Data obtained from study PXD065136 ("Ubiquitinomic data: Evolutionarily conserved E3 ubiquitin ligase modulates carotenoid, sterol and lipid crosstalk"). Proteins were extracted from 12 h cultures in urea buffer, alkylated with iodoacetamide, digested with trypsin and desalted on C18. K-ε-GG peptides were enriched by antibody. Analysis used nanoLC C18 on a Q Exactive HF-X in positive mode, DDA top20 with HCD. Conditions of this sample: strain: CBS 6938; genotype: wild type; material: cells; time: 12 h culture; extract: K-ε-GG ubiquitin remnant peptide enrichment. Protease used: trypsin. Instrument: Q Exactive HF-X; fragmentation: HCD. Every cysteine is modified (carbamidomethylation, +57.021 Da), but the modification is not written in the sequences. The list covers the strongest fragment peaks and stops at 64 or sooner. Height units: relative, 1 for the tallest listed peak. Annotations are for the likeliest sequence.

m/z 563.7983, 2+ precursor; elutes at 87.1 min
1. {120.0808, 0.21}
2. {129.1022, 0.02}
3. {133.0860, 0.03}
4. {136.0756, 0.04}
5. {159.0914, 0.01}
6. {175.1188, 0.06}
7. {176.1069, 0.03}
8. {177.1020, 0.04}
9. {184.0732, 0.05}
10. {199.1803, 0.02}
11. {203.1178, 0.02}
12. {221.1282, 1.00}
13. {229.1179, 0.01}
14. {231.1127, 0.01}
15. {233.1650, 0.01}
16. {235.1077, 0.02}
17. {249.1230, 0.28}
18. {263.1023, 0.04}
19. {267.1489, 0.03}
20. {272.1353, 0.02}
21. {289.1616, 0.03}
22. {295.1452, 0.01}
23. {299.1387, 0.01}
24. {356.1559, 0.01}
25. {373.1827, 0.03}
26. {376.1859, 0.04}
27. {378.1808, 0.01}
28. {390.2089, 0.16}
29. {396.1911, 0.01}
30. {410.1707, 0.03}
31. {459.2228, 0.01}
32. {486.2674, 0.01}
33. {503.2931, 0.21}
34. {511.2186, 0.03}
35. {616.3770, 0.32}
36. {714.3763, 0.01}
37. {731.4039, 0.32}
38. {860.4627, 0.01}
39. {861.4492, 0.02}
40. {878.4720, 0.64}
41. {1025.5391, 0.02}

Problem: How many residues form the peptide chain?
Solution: A total of 9 residues.

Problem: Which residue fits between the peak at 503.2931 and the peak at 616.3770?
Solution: The residue mass of leucine or isoleucine (L/I) is 113.0841, which matches the gap of 113.0839.

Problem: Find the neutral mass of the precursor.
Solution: With 1.00728 as the proton mass, (m/z − 1.00728) × 2 = 1125.582 Da.

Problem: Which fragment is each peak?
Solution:
mz,ion
120.08,imm F
175.12,y1+
221.13,a2+
229.12,DL internal
231.11,b2-H2O+
235.11,FD-CO internal
249.12,b2+
263.10,FD internal
267.15,FF-CO internal
272.14,y2-NH3+
289.16,y2+
295.15,FF internal
373.18,y3-NH3+
376.19,FDL internal
378.18,b3-H2O+
390.21,y3+
396.19,b3+
410.17,FFD internal
486.27,y4-NH3+
503.29,y4+
511.22,b4+
616.38,y5+
714.38,y6-NH3+
731.40,y6+
860.46,y7-H2O+
861.45,y7-NH3+
878.47,y7+
1025.54,y8+

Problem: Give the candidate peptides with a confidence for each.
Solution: TFFDLITNR (confidence 0.99)